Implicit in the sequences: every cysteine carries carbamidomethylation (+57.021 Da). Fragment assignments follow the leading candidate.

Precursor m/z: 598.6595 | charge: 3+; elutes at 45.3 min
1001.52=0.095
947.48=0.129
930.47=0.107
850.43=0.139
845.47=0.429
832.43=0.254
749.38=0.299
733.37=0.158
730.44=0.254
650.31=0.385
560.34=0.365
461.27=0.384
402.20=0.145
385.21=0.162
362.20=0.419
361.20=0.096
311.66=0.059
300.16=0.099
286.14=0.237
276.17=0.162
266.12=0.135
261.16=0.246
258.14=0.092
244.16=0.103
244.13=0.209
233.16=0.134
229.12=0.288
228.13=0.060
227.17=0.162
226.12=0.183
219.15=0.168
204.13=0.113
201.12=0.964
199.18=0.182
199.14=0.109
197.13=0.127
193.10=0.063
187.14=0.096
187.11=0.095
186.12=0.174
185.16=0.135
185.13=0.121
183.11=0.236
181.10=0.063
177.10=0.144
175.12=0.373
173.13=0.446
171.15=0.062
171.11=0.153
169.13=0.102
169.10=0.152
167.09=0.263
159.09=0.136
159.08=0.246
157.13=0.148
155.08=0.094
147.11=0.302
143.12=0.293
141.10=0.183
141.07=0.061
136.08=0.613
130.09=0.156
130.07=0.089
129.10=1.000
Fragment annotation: 129.10 is y1-H2O, 130.09 is y1-NH3, 141.07 is b2-H2O, 147.11 is y1, 159.08 is b2, 244.13 is y2-NH3, 261.16 is y2, 286.14 is int(DGL), 362.20 is y3, 385.21 is int(VDGL), 402.20 is b4, 461.27 is y4, 560.34 is y5, 650.31 is b6, 730.44 is y7, 749.38 is b7, 832.43 is b8-H2O, 845.47 is y8, 850.43 is b8
Leading candidate: TGKDTFVTVDGLVVTNK (confident, 99%)
Theoretical neutral mass: 1792.9571 Da
Taxon: Phaeodactylum tricornutum
Observed mass: 1792.957 Da
Residues whose order the peaks leave open: T1-G2, K3-D4, T5-F6, G11-L12

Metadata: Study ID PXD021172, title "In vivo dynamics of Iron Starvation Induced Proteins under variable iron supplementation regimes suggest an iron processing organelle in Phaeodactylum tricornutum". Source organism: Phaeodactylum tricornutum. Recorded for this sample: material: cells. Digestion was done with trypsin. Data acquired on Q Exactive Plus.